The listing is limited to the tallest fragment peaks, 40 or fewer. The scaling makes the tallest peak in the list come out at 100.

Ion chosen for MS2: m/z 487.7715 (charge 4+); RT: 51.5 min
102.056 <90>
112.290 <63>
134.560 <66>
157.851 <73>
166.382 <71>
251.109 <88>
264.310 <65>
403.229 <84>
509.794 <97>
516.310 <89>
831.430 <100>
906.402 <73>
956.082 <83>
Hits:
#1 VKHPSEIVQVGEEIEVR 90%
Mods: none; Calculated monoisotopic mass: 1947.0425 Da; Backbone bonds with an ion: 4 of 16; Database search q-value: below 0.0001; Residues whose order the peaks leave open: V1-Q9, G11-E13, E15-R17
Fragment assignments:
ion	m/z
immonium E	102.056
y3	403.229
b9 2+	509.794
y4	516.310
y7	831.430

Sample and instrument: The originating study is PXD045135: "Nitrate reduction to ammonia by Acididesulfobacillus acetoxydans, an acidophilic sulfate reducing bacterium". Sample: Acididesulfobacillus acetoxydans. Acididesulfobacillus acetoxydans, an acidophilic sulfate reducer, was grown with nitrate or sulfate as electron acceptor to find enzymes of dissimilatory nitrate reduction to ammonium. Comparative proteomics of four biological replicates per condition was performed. Experimental condition: strain: DSM 29876; material: cells; medium: anoxic basal medium with glycerol and yeast extract; time: mid-exponential phase; treatment: nitrate as electron acceptor (20 mM nitrate). The proteins had been digested by trypsin. Instrument and fragmentation method: Orbitrap Exploris 480, HCD.